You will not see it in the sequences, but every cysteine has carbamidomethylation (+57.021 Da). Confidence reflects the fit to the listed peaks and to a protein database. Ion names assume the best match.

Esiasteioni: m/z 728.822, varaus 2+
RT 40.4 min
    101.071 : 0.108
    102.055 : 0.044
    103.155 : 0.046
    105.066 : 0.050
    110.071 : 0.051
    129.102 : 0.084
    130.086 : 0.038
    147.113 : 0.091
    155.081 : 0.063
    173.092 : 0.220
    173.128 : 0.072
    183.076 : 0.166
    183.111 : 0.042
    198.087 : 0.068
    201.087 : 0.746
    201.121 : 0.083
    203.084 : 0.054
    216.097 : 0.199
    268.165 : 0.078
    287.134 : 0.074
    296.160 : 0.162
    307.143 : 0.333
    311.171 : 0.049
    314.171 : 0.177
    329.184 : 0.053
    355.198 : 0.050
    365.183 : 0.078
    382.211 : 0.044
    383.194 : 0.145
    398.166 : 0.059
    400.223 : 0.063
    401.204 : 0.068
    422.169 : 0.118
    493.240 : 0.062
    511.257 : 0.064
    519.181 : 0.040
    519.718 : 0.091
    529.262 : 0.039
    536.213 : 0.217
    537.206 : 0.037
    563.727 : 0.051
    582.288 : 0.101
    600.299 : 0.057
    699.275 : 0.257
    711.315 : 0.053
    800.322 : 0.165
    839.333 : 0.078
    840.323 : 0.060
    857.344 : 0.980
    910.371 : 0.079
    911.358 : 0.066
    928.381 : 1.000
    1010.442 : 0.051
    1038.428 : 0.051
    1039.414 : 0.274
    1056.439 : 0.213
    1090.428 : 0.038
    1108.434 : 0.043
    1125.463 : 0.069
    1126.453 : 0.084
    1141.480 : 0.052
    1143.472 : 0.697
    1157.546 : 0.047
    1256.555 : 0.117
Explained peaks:
101.071	imm(Q)
102.055	a1+
129.102	y1-H2O+
130.086	y1-NH3+
147.113	y1+
173.092	a2+
173.128	internal LS-CO
183.076	b2-H2O+
183.111	internal LS-H2O
198.087	internal SQ-H2O
201.087	b2+
201.121	internal LS
216.097	internal SQ
287.134	internal SQA
296.160	b3-H2O+
307.143	y2+
311.171	internal LSQ-H2O
314.171	b3+
329.184	internal LSQ
383.194	b4-H2O+
401.204	b4+
422.169	y3+
519.181	y4-NH3+
519.718	y9-H2O++
529.262	b5+
536.213	y4+
563.727	y10-NH3++
582.288	b6-H2O+
600.299	b6+
699.275	y5+
800.322	y6+
839.333	y7-H2O+
840.323	y7-NH3+
857.344	y7+
910.371	y8-H2O+
911.358	y8-NH3+
928.381	y8+
1038.428	y9-H2O+
1039.414	y9-NH3+
1056.439	y9+
1125.463	y10-H2O+
1126.453	y10-NH3+
1143.472	y10+
1256.555	y11+
Suggested sequence: EALSQAGTYNDCK - 0.99
Mods: only the fixed ones | Molecular formula: C59H93N17O24S | Monoisotopic mass: 1455.6300 Da | Intensity explained: 88% | Bond coverage: 11 of 12 | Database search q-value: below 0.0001 | From protein: CTP synthase (pyrG, A0A6N2SFB1) | Protein positions: 314-326 | Protein's organism: Bacteroides intestinalis | Precursor neutral mass: 1455.629 Da | Stretches of unproven order: E1-A2

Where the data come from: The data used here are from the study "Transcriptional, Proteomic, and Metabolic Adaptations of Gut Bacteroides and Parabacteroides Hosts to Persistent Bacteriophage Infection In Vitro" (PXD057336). The protease here was trypsin. Data were collected with HCD fragmentation on Orbitrap Exploris 480.